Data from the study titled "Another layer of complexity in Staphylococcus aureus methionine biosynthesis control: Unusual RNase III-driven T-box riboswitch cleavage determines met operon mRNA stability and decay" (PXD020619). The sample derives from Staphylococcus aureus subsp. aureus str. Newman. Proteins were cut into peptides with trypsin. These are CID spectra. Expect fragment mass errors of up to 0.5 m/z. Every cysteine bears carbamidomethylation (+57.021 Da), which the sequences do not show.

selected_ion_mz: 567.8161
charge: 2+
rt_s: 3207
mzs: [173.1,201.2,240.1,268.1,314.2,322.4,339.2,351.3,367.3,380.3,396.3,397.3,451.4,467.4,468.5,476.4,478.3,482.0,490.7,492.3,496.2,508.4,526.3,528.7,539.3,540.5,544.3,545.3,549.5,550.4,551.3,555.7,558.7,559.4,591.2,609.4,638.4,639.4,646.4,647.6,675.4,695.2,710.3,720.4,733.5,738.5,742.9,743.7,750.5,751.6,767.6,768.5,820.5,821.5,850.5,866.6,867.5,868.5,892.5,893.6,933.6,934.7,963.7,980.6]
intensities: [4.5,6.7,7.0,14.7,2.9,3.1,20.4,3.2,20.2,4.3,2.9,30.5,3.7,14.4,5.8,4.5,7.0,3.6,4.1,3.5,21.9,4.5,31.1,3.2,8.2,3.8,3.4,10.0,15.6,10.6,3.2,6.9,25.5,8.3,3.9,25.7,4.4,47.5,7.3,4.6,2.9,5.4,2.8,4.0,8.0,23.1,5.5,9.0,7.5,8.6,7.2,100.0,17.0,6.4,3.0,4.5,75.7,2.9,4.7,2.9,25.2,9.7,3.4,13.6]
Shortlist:
#1 GPIVEIENQK[+8.0142] | 0.99
PTMs: a heavy SILAC label on K10
Calculated monoisotopic mass: 1133.6172 Da
Error: +0.4 ppm
Matched intensity: 63%
Bonds covered: 6 of 9
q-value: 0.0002
Protein: Uncharacterized protein (NWMN_2484, A0A0H3KJ09)
Protein positions: 23-32
Neutral mass: 1133.618 Da
Residues the ladder does not order: P2-I3, N8-K10
Peak labels: 268.1 is b3, 339.2 is a4, 367.3 is b4, 380.3 is y3-NH3, 397.3 is y3, 478.3 is b5-H2O, 496.2 is b5, 508.4 is y4-H2O, 526.3 is y4, 539.3 is y9^2+, 558.7 is parent-H2O^2+, 609.4 is b6, 639.4 is y5, 720.4 is b7-H2O, 738.5 is b7, 768.5 is y6, 850.5 is y7-NH3, 867.5 is y7, 868.5 is y7 M+1, 980.6 is y8 or b9